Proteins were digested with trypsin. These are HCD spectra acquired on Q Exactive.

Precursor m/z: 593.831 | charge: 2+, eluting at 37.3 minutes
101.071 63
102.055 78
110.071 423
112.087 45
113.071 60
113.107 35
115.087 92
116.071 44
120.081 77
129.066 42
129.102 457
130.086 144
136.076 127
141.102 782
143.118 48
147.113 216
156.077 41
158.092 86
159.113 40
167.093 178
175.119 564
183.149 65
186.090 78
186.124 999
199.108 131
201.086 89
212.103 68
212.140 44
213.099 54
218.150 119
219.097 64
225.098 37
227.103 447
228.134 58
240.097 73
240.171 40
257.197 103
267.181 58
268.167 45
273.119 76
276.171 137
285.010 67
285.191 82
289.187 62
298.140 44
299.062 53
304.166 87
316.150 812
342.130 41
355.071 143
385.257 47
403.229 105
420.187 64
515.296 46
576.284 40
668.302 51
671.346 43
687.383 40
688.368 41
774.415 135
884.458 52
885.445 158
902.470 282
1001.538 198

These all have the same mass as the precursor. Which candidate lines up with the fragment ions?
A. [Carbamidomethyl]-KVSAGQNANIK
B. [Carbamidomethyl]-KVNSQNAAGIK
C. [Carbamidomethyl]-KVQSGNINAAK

Which one? C, [Carbamidomethyl]-KVQSGNINAAK. b and y ions matched: 6 for A, 5 for B and 11 for C.

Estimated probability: 0.85
Also possible: K[Carbamidomethyl]VQSGNINAAK	0.05
Peak annotations (best match): b1+ at 186.12, y1-H2O+ at 129.10, y9+ at 902.47, y1+ at 147.11, y10+ at 1001.54, y9-NH3+ at 885.45, y1-NH3+ at 130.09, y8+ at 774.42, y2+ at 218.15, y4+ at 403.23, a2+ at 257.20, b2+ at 285.19, internal QSG at 273.12, Imm-Q at 101.07, y3+ at 289.19, b2-H2O+ at 267.18, y9-H2O+ at 884.46, a3+ at 385.26, b2-NH3+ at 268.17, b6+ at 671.35, y7+ at 687.38